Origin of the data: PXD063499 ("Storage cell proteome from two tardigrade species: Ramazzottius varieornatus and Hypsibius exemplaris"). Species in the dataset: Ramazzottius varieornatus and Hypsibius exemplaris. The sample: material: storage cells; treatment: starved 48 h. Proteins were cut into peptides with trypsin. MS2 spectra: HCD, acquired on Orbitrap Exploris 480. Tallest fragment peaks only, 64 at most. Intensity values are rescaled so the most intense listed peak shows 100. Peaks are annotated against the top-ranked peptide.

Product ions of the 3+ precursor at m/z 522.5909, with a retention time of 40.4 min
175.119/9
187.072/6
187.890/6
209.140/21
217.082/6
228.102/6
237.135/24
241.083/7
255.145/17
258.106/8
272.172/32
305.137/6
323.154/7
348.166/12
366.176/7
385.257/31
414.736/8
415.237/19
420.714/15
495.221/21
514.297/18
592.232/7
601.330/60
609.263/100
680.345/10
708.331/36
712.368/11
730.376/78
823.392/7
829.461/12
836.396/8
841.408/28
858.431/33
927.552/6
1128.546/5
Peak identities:
175.119  y1 +R
272.172  y2 +P
385.257  y3 +L
514.297  y4 +E
601.330  y5 +S
730.376  y6 +E
858.431  y7 +Q
237.135  b2 +HV
366.176  b3 +E
495.221  b4 +E
609.263  b5 +N
305.137  b5^2+
708.331  b6 +V
836.396  b7 +Q
255.145  y2-NH3
712.368  y6-H2O
841.408  y7-NH3
420.714  y7-H2O^2+
348.166  b3-H2O
592.232  b5-NH3
209.140  a2
217.082  internal ES
258.106  internal QE
Hits:
* HVEENVQESELPR (0.99)
Modifications: none | Molecular formula: C65H104N20O25 | Monoisotopic mass: 1564.7481 Da | Precursor error: +1.7 ppm | Explained intensity: 85% | Backbone bonds with an ion: 11 of 12 | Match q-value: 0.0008 | From protein: Cubilin (RvY_09127-1, A0A1D1V8D3) | Termini: one end was not made by the enzyme | Order not shown by the fragments: H1-V2